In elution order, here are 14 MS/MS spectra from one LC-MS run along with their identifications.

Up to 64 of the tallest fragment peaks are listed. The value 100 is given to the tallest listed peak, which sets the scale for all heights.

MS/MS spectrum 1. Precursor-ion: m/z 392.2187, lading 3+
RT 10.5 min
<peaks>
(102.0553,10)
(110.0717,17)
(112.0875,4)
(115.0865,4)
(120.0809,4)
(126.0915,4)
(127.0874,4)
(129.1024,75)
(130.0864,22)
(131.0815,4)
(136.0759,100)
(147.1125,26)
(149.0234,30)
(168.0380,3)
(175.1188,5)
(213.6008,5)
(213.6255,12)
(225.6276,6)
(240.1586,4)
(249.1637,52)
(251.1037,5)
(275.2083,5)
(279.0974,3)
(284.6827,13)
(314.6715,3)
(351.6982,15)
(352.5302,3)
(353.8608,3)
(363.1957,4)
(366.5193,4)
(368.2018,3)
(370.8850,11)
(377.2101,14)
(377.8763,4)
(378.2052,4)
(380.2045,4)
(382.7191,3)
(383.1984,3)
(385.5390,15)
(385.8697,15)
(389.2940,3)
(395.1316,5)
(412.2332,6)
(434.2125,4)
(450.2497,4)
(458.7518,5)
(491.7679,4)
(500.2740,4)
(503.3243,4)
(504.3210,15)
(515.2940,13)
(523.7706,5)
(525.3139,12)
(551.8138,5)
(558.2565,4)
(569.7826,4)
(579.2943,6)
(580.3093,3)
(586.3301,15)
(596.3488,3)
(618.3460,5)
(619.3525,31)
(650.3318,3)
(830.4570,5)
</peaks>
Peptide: GPRTIAEM[+15.9949]RK
How sure: fairly confident
Order not shown by the fragments: G1-T4, M8-R9
What each peak is: Imm-E = 102.0553, Imm-R-NH3 = 112.0875, a2 = 127.0874, y1-H2O = 129.1024, y1-NH3 = 130.0864, y1 = 147.1125, y3²⁺ = 225.6276, b7²⁺ = 363.1957, precursor-CH4SO³⁺ = 370.8850, b4 = 412.2332, y3 = 450.2497, y4-CH4SO = 515.2940, b5 = 525.3139, y4 = 579.2943, y5-CH4SO = 586.3301, b6 = 596.3488, y5 = 650.3318

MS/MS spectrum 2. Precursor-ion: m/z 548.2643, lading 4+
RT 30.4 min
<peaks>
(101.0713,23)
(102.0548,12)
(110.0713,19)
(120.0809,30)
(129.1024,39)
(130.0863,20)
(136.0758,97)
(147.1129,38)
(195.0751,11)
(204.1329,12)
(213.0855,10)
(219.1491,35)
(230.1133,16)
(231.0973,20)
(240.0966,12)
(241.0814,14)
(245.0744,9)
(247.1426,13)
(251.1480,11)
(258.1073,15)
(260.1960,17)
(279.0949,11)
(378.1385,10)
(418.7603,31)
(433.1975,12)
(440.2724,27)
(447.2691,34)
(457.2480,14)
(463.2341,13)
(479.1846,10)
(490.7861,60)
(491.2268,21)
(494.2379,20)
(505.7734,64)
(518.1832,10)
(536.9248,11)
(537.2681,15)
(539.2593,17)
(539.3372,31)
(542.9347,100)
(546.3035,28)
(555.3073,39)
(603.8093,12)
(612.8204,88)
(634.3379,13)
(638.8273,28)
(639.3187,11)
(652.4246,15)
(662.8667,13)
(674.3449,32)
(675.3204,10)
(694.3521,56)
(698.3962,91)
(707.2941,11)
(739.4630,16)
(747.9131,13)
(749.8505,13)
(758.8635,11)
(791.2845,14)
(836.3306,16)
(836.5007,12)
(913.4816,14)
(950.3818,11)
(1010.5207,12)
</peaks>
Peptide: LHQDPTQECQPPAAGDRQAK
How sure: fairly confident
Order not shown by the fragments: L1-H2, Q3-D4, P5-T6, Q7-Q10, P12-A14, G15-A19
What each peak is: Imm-Q = 101.0713, Imm-E = 102.0548, Imm-H = 110.0713, y1-H2O = 129.1024, y1-NH3 = 130.0863, y1 = 147.1129, b2 = 251.1480, y9²⁺ = 457.2480, b4 = 494.2379, y10²⁺ = 505.7734, y6 = 674.3449, b6-NH3 = 675.3204, y14²⁺ = 749.8505, y9 = 913.4816, y10 = 1010.5207

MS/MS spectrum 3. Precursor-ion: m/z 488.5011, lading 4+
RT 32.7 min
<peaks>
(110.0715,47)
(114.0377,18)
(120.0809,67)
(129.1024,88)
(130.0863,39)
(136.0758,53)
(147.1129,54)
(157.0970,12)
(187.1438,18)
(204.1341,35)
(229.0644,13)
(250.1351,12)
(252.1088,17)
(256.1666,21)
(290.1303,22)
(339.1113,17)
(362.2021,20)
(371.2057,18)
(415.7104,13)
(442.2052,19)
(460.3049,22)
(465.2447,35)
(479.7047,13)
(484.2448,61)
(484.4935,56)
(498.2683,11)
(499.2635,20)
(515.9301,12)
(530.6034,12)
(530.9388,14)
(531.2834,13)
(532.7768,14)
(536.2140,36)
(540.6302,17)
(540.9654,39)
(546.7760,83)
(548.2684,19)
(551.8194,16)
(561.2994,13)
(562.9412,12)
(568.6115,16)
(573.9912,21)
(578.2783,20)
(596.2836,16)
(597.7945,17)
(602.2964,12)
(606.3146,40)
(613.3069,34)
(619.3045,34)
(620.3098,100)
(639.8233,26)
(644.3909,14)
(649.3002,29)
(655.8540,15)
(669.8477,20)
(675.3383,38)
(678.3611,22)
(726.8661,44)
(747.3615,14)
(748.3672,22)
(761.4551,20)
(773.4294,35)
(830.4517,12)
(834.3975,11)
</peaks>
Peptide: RVDSTDRVYFVNHNTK
How sure: confident
Order not shown by the fragments: R1-D3, S4-R7
What each peak is: Imm-H = 110.0715, b2-NH3²⁺ = 120.0809, y1-H2O = 129.1024, y1-NH3 = 130.0863, Imm-Y = 136.0758, y1 = 147.1129, y4²⁺ = 250.1351, internal NH = 252.1088, y3 = 362.2021, b3 = 371.2057, b7²⁺ = 415.7104, b8²⁺ = 465.2447, precursor-NH3⁴⁺ = 484.2448, precursor-NH3⁴⁺ isotope = 484.4935, y4 = 499.2635, b13³⁺ = 530.6034, b13³⁺ isotope = 530.9388, b9²⁺ = 546.7760, b14³⁺ = 568.6115, y5-NH3 = 596.2836, b15³⁺ = 602.2964, y5 = 613.3069, b10²⁺ = 620.3098, b11²⁺ = 669.8477, b12²⁺ = 726.8661

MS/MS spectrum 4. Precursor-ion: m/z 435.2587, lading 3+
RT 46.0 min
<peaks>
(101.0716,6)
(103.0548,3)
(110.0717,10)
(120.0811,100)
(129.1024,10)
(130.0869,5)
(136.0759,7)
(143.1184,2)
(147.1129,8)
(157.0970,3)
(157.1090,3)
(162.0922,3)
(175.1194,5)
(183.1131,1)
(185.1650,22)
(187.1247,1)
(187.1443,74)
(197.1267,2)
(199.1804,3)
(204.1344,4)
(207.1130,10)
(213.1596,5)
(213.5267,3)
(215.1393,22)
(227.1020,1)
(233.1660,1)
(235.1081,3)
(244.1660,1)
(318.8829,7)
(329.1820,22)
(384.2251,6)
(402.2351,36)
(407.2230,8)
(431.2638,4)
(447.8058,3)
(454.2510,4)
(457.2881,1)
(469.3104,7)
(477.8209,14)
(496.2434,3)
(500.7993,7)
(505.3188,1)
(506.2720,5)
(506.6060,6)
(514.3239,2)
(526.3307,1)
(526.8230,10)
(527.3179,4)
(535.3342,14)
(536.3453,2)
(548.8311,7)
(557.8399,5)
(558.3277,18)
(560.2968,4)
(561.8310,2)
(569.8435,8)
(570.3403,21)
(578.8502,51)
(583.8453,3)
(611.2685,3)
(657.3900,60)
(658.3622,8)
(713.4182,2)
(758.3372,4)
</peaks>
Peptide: FSDIQIRRLR
How sure: fairly confident
Order not shown by the fragments: I4-L9
What each peak is: Imm-Q = 101.0716, Imm-F = 120.0811, y1-H2O = 157.1090, y1 = 175.1194, a2 = 207.1130, b2 = 235.1081, y7³⁺ = 318.8829, y7-NH3²⁺ = 469.3104, y7²⁺ = 477.8209, y8-H2O²⁺ = 526.3307, y8-NH3²⁺ = 526.8230, y8²⁺ = 535.3342, y9-H2O²⁺ = 569.8435, y9-NH3²⁺ = 570.3403, y9²⁺ = 578.8502

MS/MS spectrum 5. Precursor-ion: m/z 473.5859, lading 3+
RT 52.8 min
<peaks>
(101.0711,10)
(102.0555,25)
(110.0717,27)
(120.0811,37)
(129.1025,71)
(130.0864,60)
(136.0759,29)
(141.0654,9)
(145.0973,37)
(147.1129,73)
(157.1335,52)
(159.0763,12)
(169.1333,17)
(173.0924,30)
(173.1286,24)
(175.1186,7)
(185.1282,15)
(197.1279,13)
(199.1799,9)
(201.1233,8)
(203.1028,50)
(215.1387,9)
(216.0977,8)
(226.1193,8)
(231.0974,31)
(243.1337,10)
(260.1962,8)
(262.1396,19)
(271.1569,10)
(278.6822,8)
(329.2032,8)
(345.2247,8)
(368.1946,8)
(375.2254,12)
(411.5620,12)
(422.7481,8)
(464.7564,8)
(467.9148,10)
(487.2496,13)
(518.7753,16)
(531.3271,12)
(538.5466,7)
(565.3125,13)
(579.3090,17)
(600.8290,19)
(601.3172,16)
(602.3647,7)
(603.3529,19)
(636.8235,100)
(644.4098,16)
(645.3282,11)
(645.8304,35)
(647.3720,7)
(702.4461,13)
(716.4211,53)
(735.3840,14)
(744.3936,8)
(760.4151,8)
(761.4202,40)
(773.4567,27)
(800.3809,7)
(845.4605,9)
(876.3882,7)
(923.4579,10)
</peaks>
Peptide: SLREMAERLADK
How sure: fairly confident
Order not shown by the fragments: S1-L2, R3-E7, L9-A10
What each peak is: Imm-E = 102.0555, y1-H2O = 129.1025, y1-NH3 = 130.0864, y1 = 147.1129, a2 = 173.1286, b2 = 201.1233, y2 = 262.1396, precursor-NH3³⁺ = 467.9148, b8²⁺ = 487.2496, b10²⁺ = 579.3090, y5 = 602.3647, b11²⁺ = 636.8235

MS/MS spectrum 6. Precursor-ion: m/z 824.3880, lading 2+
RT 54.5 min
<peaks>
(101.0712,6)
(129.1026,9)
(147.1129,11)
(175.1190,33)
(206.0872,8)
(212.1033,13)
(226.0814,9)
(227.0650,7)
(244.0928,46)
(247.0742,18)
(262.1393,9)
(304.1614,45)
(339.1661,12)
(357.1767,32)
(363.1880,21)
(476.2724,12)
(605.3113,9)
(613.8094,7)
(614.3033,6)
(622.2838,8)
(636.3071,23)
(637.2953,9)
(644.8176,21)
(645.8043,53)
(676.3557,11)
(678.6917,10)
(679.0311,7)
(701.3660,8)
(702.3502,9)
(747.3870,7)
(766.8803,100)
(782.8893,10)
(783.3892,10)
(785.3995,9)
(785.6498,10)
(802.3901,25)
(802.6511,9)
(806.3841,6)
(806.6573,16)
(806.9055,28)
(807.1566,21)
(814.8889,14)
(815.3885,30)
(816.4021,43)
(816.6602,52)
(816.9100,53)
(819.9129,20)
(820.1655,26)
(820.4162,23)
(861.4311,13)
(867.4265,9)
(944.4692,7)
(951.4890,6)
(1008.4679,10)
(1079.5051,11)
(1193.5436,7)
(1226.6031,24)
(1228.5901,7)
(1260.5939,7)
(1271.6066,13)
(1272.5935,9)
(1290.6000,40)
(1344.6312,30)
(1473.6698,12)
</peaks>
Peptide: QDLPNAM[+15.9949]NAAEITDK selected as M+1
How sure: fairly confident
Order not shown by the fragments: Q1-D2
What each peak is: a1 = 101.0712, y1-H2O = 129.1026, y1 = 147.1129, b2-H2O = 226.0814, b2-NH3 = 227.0650, b2 = 244.0928, y2 = 262.1393, b3-H2O = 339.1661, b3 = 357.1767, y3 = 363.1880, y4 = 476.2724, y5 = 605.3113, b6-NH3 = 622.2838, y12-NH3²⁺ = 637.2953, y12²⁺ = 645.8043, y6 = 676.3557, y13²⁺ = 702.3502, y7 = 747.3870, precursor-H2O²⁺ = 814.8889, precursor-H2O²⁺ isotope = 815.3885, y8 = 861.4311, y9-CH4SO = 944.4692, y9 = 1008.4679, y10 = 1079.5051, y11 = 1193.5436, y12-CH4SO = 1226.6031, y12-H2O = 1272.5935, y12 = 1290.6000

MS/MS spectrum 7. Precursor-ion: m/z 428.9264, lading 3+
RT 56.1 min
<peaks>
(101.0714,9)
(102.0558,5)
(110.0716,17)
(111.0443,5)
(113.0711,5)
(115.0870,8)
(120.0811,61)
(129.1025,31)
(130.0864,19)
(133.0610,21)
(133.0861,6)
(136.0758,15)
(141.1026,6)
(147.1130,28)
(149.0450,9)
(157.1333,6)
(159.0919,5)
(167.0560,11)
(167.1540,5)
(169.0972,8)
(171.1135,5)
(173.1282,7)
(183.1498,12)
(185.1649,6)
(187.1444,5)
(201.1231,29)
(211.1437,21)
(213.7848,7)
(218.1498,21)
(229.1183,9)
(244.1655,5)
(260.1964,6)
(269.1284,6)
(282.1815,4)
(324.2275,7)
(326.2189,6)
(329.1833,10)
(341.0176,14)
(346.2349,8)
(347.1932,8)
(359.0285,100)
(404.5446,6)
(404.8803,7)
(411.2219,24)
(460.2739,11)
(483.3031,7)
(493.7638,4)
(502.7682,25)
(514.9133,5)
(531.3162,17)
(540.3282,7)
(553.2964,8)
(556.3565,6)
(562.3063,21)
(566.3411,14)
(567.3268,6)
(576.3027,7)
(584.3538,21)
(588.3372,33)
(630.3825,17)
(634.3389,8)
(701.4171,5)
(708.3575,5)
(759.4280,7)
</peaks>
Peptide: AARLATLGALEAK
How sure: confident
Order not shown by the fragments: A1-A5
What each peak is: Imm-E = 102.0558, a2 = 115.0870, y1-H2O = 129.1025, y1-NH3 = 130.0864, y1 = 147.1130, y2-NH3 = 201.1231, y2 = 218.1498, y3-H2O = 329.1833, y3 = 347.1932, y4 = 460.2739, b5 = 483.3031, y5 = 531.3162, a6 = 556.3565, b6-H2O = 566.3411, b6-NH3 = 567.3268, b6 = 584.3538, y6 = 588.3372, y7 = 701.4171

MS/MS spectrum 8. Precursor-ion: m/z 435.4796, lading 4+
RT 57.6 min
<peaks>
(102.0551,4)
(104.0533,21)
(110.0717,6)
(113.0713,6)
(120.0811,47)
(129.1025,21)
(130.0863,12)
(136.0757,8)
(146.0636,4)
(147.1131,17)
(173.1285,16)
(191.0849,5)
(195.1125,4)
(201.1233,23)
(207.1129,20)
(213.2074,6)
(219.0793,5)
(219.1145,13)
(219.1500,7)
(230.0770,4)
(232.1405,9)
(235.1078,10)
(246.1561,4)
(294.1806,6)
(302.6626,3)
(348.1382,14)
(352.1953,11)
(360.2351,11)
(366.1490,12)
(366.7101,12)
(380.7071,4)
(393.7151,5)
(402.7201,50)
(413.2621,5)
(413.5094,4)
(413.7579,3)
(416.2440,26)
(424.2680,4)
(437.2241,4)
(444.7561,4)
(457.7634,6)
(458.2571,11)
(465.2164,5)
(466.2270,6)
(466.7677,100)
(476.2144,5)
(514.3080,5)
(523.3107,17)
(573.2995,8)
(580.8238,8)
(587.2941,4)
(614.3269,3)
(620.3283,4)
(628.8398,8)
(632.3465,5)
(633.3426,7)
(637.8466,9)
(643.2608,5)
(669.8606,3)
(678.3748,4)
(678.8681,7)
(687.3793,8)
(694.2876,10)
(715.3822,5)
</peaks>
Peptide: MSFVNDLTVTRDGRK
How sure: confident
Order not shown by the fragments: T10-D12, G13-R14
What each peak is: Imm-M = 104.0533, Imm-F = 120.0811, y1-H2O = 129.1025, y1-NH3 = 130.0863, y1 = 147.1131, internal TV-CO = 173.1285, a2 = 191.0849, internal TV = 201.1233, internal SF-CO = 207.1129, b2 = 219.0793, internal ND = 230.0770, internal SF = 235.1078, b3-H2O = 348.1382, y3 = 360.2351, b3 = 366.1490, y6²⁺ = 366.7101, y14⁴⁺ = 402.7201, y7²⁺ = 416.2440, a4 = 437.2241, y8-H2O²⁺ = 457.7634, y8-NH3²⁺ = 458.2571, b4 = 465.2164, y8²⁺ = 466.7677, internal FVND = 476.2144, y9-H2O²⁺ = 514.3080, y9²⁺ = 523.3107, y10²⁺ = 580.8238, y11-H2O²⁺ = 628.8398, y11²⁺ = 637.8466, y12-H2O²⁺ = 678.3748, y12-NH3²⁺ = 678.8681, y12²⁺ = 687.3793, b6 = 694.2876, y6-NH3 = 715.3822

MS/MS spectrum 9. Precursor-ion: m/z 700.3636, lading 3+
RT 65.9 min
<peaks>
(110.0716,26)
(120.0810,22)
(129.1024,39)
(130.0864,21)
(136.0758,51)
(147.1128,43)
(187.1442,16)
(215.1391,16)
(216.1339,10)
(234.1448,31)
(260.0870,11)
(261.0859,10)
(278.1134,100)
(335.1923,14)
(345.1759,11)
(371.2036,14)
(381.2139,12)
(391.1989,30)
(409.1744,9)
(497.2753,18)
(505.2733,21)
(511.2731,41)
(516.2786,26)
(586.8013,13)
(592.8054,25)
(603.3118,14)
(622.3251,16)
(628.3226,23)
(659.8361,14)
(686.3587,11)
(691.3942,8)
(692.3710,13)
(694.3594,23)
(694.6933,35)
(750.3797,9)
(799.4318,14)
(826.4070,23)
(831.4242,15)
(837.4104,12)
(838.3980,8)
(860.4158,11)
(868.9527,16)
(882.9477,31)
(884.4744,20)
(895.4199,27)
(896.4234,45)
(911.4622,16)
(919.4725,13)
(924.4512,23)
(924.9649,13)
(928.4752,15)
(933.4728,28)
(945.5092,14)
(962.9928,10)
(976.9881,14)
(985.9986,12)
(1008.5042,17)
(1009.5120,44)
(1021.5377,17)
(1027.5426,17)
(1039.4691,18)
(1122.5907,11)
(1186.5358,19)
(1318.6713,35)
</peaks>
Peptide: RVDLMMNVNTRGTYLTSK
How sure: fairly confident
Order not shown by the fragments: R1-D3, L4-N7, V8-Y14
What each peak is: b2-NH3²⁺ = 120.0810, y1-H2O = 129.1024, y1-NH3 = 130.0864, Imm-Y = 136.0758, y1 = 147.1128, y2-H2O = 216.1339, y2 = 234.1448, y3 = 335.1923, b3 = 371.2036, y9-NH3²⁺ = 505.2733, precursor-NH3³⁺ = 694.6933, b14²⁺ = 826.4070, b7 = 860.4158, b15²⁺ = 882.9477, b16-NH3²⁺ = 924.9649, b16²⁺ = 933.4728, y17-H2O²⁺ = 962.9928, b17²⁺ = 976.9881, y10-H2O = 1122.5907
Looks chimeric with: LTFDSSFSPNTGK/2 at m/z 700.84, with b2 = 215.1391, y5 = 516.2786, y6 = 603.3118, y7 = 750.3797, y8 = 837.4104, y10 = 1039.4691, y11 = 1186.5358

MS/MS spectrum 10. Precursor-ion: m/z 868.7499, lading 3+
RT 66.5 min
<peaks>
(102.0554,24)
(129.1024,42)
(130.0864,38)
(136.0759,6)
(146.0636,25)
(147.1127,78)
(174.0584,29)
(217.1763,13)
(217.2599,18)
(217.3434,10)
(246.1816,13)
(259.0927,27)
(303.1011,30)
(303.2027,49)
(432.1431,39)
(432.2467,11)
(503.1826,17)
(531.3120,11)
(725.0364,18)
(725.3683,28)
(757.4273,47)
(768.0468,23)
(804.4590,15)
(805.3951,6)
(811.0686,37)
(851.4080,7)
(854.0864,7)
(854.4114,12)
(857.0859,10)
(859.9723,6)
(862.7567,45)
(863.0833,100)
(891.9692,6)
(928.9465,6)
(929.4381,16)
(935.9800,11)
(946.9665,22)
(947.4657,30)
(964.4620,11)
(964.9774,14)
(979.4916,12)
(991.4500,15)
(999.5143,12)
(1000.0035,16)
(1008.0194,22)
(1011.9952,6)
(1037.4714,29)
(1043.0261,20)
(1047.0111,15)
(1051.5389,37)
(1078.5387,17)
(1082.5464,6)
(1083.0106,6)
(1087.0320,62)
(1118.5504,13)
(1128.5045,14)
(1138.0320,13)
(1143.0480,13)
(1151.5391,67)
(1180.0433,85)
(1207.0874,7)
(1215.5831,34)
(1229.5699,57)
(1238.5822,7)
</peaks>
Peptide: [+42.0106]-MEEASGSAGNDRVRNLQSEVEGVK
How sure: confident
Order not shown by the fragments: A8-D11, R12-Q17, S18-E19
What each peak is: Imm-E = 102.0554, y1-H2O = 129.1024, y1-NH3 = 130.0864, a1 = 146.0636, y1 = 147.1127, b1 = 174.0584, y2 = 246.1816, internal EE = 259.0927, b2 = 303.1011, y3 = 303.2027, b3 = 432.1431, y4 = 432.2467, b4 = 503.1826, y5 = 531.3120, y21³⁺ = 725.0364, y21³⁺ isotope = 725.3683, y13²⁺ = 757.4273, y22³⁺ = 768.0468, y23³⁺ = 811.0686, precursor-H2O³⁺ = 862.7567, precursor-NH3³⁺ = 863.0833, y16-NH3²⁺ = 891.9692, b17²⁺ = 929.4381, y17²⁺ = 935.9800, y18²⁺ = 979.4916, y19-NH3²⁺ = 999.5143, y19²⁺ = 1008.0194, b19²⁺ = 1037.4714, y20-NH3²⁺ = 1043.0261, y20²⁺ = 1051.5389, y21-NH3²⁺ = 1078.5387, y22-NH3²⁺ = 1143.0480, b21²⁺ = 1151.5391, b22²⁺ = 1180.0433, y23-H2O²⁺ = 1207.0874, b23²⁺ = 1229.5699

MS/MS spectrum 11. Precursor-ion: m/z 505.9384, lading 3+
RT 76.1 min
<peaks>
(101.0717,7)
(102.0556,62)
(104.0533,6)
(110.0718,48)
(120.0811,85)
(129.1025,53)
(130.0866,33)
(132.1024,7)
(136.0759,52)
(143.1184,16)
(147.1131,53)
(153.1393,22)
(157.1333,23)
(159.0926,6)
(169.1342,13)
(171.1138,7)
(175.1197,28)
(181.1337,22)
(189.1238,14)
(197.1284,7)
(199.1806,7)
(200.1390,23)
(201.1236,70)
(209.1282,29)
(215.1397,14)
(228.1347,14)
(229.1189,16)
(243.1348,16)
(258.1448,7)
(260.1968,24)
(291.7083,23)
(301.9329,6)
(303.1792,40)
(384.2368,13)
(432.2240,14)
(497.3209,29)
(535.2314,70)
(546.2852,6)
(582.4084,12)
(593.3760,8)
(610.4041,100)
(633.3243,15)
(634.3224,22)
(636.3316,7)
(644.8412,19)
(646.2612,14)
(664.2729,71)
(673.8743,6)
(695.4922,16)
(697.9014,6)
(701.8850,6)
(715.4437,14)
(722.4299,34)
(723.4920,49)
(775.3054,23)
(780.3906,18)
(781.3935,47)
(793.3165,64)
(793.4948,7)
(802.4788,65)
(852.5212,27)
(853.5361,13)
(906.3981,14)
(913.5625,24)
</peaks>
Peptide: NIRLLLEECEQR
How sure: confident
Order not shown by the fragments: N1-I2
What each peak is: Imm-Q = 101.0717, Imm-E = 102.0556, y1 = 175.1197, a2 = 200.1390, b2 = 228.1347, y2 = 303.1792, b3 = 384.2368, y3 = 432.2240, b4 = 497.3209, y4 = 535.2314, a5 = 582.4084, b5-NH3 = 593.3760, b5 = 610.4041, y10-NH3²⁺ = 636.3316, y10²⁺ = 644.8412, y5-H2O = 646.2612, y5 = 664.2729, a6 = 695.4922, b6 = 723.4920, y6-H2O = 775.3054, y6 = 793.3165, y7 = 906.3981

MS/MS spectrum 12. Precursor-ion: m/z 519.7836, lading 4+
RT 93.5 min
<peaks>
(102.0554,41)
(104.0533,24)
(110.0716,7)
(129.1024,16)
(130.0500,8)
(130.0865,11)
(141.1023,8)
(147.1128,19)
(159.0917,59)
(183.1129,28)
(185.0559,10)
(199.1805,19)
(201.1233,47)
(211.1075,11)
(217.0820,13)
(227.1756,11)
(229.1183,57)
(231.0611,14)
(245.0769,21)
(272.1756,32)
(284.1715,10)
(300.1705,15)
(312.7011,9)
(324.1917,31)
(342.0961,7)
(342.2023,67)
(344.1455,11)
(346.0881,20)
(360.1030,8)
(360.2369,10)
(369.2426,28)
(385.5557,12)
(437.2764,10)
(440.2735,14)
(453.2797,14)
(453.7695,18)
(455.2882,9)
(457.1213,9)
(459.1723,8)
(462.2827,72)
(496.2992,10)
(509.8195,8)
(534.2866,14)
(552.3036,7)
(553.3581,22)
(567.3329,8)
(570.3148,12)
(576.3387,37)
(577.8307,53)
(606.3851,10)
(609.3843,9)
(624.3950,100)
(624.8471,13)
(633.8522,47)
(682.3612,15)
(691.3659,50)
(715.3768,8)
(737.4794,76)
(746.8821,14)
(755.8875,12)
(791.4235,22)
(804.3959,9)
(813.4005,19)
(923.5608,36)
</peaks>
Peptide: MRVFLSGMPELRLGLNDK
How sure: fairly confident
Order not shown by the fragments: M1-F4, S6-G7, P9-D17
What each peak is: Imm-E = 102.0554, Imm-M = 104.0533, y1-H2O = 129.1024, y1-NH3 = 130.0865, y1 = 147.1128, b5²⁺ = 324.1917, y10³⁺ = 385.5557, b4 = 534.2866, y10²⁺ = 577.8307, y13²⁺ = 715.3768, b7 = 791.4235
Looks chimeric with: EVLLDEDDDLWIALRHK/4 at m/z 520.77, with b2 = 229.1183, y2 = 284.1715, b3 = 342.2023, y3 = 440.2735, b4 = 455.2882, y4 = 553.3581, b5 = 570.3148, y5 = 624.3950, y6 = 737.4794, y7 = 923.5608

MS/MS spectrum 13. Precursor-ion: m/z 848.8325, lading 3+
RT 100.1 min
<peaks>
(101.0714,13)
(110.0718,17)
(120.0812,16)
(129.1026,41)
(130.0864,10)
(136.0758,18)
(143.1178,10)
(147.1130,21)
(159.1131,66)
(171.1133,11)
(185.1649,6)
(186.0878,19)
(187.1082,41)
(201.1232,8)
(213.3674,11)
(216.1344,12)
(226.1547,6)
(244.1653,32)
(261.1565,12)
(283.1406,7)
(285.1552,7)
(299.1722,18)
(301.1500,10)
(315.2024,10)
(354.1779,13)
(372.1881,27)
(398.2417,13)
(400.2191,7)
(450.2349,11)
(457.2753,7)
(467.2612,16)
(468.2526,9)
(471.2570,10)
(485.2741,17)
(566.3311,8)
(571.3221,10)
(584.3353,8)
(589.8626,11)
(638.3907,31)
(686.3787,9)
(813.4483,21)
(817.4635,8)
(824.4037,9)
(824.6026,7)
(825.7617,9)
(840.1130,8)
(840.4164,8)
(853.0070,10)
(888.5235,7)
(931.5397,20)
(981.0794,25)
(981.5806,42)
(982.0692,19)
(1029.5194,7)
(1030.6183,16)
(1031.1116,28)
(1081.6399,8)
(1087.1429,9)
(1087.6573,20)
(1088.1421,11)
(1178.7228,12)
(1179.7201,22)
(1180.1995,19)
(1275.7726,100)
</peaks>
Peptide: SVGQLVVSAAAASKPPPVASVSILAPK
How sure: fairly confident
Order not shown by the fragments: S1-V2, G3-Q4, S8-K14, P16-L24
What each peak is: Imm-Q = 101.0714, y1-H2O = 129.1026, y1-NH3 = 130.0864, internal VA-CO = 143.1178, y1 = 147.1130, a2 = 159.1131, internal VA = 171.1133, internal GQ = 186.0878, b2 = 187.1082, internal SI = 201.1232, a3 = 216.1344, y2-H2O = 226.1547, y2 = 244.1653, internal VGQ = 285.1552, internal GQL = 299.1722, internal SAAA = 301.1500, y3 = 315.2024, b4-H2O = 354.1779, b4 = 372.1881, internal VGQL = 398.2417, a5 = 457.2753, b5-H2O = 467.2612, b5-NH3 = 468.2526, b5 = 485.2741, b6-H2O = 566.3311, b6 = 584.3353, y12²⁺ = 589.8626, y13²⁺ = 638.3907, y20²⁺ = 931.5397, y21²⁺ = 981.0794, y21²⁺ isotope = 981.5806, y22²⁺ = 1030.6183, y22²⁺ isotope = 1031.1116, y23²⁺ = 1087.1429, y12 = 1178.7228, y13 = 1275.7726

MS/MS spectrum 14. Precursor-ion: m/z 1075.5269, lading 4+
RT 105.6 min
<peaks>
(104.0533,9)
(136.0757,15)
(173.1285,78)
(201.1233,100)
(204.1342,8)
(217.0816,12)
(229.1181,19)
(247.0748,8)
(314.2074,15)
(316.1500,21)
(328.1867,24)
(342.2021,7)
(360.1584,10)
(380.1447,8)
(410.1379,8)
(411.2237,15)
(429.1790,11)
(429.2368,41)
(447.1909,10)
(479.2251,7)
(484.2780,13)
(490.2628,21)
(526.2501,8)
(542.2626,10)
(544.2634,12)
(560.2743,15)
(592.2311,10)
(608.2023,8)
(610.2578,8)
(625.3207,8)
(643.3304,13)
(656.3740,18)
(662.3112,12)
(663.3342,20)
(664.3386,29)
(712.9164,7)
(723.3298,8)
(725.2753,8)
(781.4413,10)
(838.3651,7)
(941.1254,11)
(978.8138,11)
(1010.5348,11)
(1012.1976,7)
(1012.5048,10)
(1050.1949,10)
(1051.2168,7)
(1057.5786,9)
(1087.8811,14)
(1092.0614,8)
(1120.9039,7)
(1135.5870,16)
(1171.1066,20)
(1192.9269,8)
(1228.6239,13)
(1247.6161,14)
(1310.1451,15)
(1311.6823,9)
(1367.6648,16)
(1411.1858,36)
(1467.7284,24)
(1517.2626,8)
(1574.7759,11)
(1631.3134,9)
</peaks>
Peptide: SLIDMYSEVLDVLSDYDASYNTQDHLPRVVVVGDQSAGK
How sure: confident
Order not shown by the fragments: S1-L2, S7-E8, N21-D24, P27-V32, G33-D34, Q35-A37, G38-K39
What each peak is: Imm-M = 104.0533, Imm-Y = 136.0757, a2 = 173.1285, b2 = 201.1233, y2 = 204.1342, internal SE = 217.0816, internal ID = 229.1181, internal DM = 247.0748, b3 = 314.2074, internal SEV = 316.1500, internal VLD = 328.1867, internal LID = 342.2021, internal IDM = 360.1584, internal YSE = 380.1447, internal DMY = 410.1379, b4-H2O = 411.2237, b4 = 429.2368, y5 = 490.2628, b5-H2O = 542.2626, b5 = 560.2743, y13²⁺ = 656.3740, y7 = 662.3112, y14²⁺ = 712.9164, b6 = 723.3298, y15²⁺ = 781.4413, y26³⁺ = 941.1254, y27³⁺ = 978.8138, y19²⁺ = 1010.5348, y29³⁺ = 1050.1949, y30³⁺ = 1087.8811, y20²⁺ = 1092.0614, y31³⁺ = 1120.9039, y21²⁺ = 1135.5870, y22²⁺ = 1171.1066, y33³⁺ = 1192.9269, y23²⁺ = 1228.6239, y24²⁺ = 1310.1451, y25²⁺ = 1367.6648, y26²⁺ = 1411.1858, y27²⁺ = 1467.7284, y28²⁺ = 1517.2626, y29²⁺ = 1574.7759, y30²⁺ = 1631.3134

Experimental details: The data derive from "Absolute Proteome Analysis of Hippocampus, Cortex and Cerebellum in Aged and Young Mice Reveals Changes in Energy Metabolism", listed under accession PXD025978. The analysed material came from Mus musculus. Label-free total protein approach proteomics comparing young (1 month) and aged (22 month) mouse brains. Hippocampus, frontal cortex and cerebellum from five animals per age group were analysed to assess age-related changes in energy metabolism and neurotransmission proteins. The sample: strain: C57BL/10J; extract: SDS lysate, MED FASP LysC and trypsin digest. Proteins were cut into peptides with trypsin. MS2 spectra: HCD, acquired on Q Exactive HF.